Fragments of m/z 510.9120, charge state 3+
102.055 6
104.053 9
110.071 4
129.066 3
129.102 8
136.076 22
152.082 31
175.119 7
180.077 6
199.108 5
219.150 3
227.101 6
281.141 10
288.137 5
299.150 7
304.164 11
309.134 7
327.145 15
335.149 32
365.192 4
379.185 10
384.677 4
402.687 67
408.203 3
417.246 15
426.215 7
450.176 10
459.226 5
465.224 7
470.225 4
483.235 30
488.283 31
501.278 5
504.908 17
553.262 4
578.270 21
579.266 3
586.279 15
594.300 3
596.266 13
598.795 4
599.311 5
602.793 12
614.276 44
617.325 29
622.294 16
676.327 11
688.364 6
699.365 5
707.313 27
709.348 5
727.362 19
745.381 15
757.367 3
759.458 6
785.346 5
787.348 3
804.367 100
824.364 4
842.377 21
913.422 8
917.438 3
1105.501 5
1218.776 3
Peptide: [+42.0106]-HFVGMLPEKDC[+57.0215]R
Conf.: very high
Chemical formula: C66H103N19O19S2 | Intensity explained: 70%
Peak annotations:
  804.367 y6
  402.687 y6++
  614.276 b5
  335.149 y2
  152.082 a1
  483.235 b4
  707.313 y5
  578.270 y4
  727.362 b6
  504.908 precursor-H2O+++
  327.145 b2
  586.279 a5
  596.266 b5-H2O
  602.793 y10++
  304.164 int FVG
  676.327 y11++
  450.176 y3
  104.053 imm(M)
  299.150 a2
  309.134 b2-H2O
  175.119 y1
  465.224 b4-H2O
  426.215 b3
  102.055 imm(E)
  180.077 b1
  227.101 int PE
  699.365 a6
  288.137 int VGM
  459.226 y7++
  199.108 int PE-CO
  709.348 b6-H2O
  110.071 imm(H)
  470.225 int PEKD
  553.262 y9++
  598.795 b10++
  408.203 b3-H2O

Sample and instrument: Origin (species): Homo sapiens. Proteins were proteolysed with trypsin. Dissociation method: HCD.